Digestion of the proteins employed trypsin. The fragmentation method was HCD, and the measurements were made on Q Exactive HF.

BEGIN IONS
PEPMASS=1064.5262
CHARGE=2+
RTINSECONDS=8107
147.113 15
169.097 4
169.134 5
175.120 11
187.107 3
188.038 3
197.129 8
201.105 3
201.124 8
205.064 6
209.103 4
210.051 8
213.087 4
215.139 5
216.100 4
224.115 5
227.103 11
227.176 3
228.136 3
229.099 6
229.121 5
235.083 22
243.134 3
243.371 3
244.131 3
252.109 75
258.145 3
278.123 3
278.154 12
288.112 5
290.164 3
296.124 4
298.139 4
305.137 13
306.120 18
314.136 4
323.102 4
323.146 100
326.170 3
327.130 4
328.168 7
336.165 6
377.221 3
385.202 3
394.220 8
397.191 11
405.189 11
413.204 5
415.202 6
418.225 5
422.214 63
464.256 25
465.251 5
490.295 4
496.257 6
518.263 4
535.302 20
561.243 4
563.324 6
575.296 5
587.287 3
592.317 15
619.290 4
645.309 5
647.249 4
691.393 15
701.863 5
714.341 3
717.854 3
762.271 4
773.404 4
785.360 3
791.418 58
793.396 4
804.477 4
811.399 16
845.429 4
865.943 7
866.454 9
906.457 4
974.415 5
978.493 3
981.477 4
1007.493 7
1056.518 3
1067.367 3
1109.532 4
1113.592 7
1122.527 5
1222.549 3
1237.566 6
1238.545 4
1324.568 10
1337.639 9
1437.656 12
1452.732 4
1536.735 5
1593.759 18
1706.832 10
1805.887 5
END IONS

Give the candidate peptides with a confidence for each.
  NHAVIGVLSDDTDPMVSVMK (prob. 0.99)

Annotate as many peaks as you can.
147.113 (y1), 169.097 (VS-18 internal), 187.107 (VS internal), 201.105 (PM-28 internal), 201.124 (LS internal), 209.103 (HA internal), 213.087 (DP internal), 224.115 (a2), 229.099 (PM internal), 235.083 (b2-17), 252.109 (b2), 278.154 (y2), 296.124 (TDP-18 internal), 305.137 (b3-18), 306.120 (b3-17), 314.136 (TDP internal), 323.146 (b3), 328.168 (PMV internal), 377.221 (y3), 394.220 (a4), 405.189 (b4-17), 415.202 (PMVS internal), 422.214 (b4), 464.256 (y4), 518.263 (b5-17), 535.302 (b5), 563.324 (y5), 575.296 (b6-17), 592.317 (b6), 645.309 (PMVSVM internal), 691.393 (b7), 717.854 (b14(2+)), 773.404 (y7-18), 791.418 (y7), 804.477 (b8), 906.457 (y8), 1007.493 (y9), 1122.527 (y10), 1237.566 (y11), 1324.568 (y12), 1337.639 (b13), 1437.656 (y13), 1536.735 (y14), 1593.759 (y15), 1706.832 (y16), 1805.887 (y17)